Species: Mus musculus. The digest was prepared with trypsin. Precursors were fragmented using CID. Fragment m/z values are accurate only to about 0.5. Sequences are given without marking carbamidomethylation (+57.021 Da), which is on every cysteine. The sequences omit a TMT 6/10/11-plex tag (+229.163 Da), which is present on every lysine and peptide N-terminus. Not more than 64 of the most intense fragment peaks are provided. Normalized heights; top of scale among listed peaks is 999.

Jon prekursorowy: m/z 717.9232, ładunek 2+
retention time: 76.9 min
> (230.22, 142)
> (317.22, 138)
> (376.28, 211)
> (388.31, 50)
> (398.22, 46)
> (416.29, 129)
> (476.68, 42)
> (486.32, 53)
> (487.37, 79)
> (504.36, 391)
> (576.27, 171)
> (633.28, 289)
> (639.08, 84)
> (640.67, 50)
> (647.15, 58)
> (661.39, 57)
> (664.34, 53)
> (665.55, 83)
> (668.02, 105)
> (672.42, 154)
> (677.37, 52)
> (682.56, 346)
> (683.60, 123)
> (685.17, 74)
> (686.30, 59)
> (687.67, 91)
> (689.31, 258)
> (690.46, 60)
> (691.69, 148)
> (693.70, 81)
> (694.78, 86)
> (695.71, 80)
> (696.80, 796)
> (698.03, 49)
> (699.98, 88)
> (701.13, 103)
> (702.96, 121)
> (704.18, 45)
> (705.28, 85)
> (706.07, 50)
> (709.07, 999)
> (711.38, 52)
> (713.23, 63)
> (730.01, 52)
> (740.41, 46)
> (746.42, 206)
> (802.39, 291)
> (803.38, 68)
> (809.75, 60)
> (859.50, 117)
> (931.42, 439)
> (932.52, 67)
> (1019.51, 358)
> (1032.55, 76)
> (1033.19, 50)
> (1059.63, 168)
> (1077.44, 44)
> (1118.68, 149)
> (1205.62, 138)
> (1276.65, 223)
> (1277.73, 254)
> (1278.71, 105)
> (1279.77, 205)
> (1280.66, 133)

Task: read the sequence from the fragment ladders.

Converting the precursor at m/z 717.9232 (2+) to neutral mass gives 1433.832 Da.

y series read C-terminus first; origin at water plus a proton (19.018):
y1 376.28: +357.26 = K(+229.16)
y2 504.36: +128.08 = Q
y3 633.28: +128.92 = E
y4 746.42: +113.14 = L/I
y5 859.50: +113.08 = L/I
y6 1019.51: +160.01 = C(+57.02)
y7 1118.68: +99.17 = V
Difference between MH+ and the last y ion: 316.16 = S with the terminal +229.16

The b series is read from the N-terminus and starts from a proton (1.007):
b1 317.22: +316.21 = S with the terminal +229.16
b2 416.29: +99.07 = V
b3 576.27: +159.98 = C(+57.02)
b4 689.31: +113.04 = L/I
b5 802.39: +113.08 = L/I
b6 931.42: +129.03 = E
b7 1059.63: +128.21 = Q
Beyond the last b ion, up to the whole peptide (MH+, less water): 357.20 = K(+229.16)

Sequence matched: SVCLLEQK (theoretical mass 1433.832 Da). These steps cannot tell L from I.

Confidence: very high
Annotation:
m/z 317.22: b1
m/z 376.28: y1
m/z 388.31: a2
m/z 398.22: b2-H2O
m/z 416.29: b2
m/z 486.32: y2-H2O
m/z 487.37: y2-NH3
m/z 504.36: y2
m/z 576.27: b3
m/z 633.28: y3
m/z 661.39: a4
m/z 689.31: b4
m/z 690.46: b4 13C
m/z 709.07: p-H2O^2+
m/z 746.42: y4
m/z 802.39: b5
m/z 803.38: b5 13C
m/z 859.50: y5
m/z 931.42: b6
m/z 932.52: b6 13C
m/z 1019.51: y6
m/z 1059.63: b7
m/z 1118.68: y7